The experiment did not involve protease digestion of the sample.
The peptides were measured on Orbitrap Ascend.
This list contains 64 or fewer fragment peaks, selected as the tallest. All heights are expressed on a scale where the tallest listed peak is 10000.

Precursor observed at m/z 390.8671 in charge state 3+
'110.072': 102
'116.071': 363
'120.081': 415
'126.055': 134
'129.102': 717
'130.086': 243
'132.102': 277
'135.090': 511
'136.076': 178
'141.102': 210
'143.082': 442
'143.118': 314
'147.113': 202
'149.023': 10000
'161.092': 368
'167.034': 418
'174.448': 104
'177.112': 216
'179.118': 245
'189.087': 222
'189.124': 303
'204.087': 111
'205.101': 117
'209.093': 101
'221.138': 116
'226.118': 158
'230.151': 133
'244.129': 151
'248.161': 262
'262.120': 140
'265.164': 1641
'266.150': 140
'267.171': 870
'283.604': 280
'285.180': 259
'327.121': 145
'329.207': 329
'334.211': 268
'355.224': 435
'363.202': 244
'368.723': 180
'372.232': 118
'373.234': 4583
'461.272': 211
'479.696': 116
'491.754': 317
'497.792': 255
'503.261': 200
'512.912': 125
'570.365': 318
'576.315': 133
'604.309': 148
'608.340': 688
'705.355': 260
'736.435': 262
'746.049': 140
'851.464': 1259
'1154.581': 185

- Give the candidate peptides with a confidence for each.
  STMDKFNVTK [0.99]

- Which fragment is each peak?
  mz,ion
851.464,y7
129.102,y1-H2O
608.340,y5
120.081,immonium F
161.092,a2
116.071,y2-NH3++
491.754,y8++
248.161,y2
736.435,y6
130.086,y1-NH3
189.087,b2
461.272,y4
147.113,y1
368.723,y6++
230.151,y2-H2O

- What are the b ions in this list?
  b2.

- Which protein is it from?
  Mechanosensitive cation channel TMEM63A (TMEM63A, O94886), residues 444 to 453.

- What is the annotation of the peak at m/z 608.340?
  The peak at m/z 608.340 is the ion y5, which here means the last 5 residues (FNVTK), charge 1+.

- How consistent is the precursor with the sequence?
  The deviation from the calculated m/z of 390.8656 is +3.8 ppm.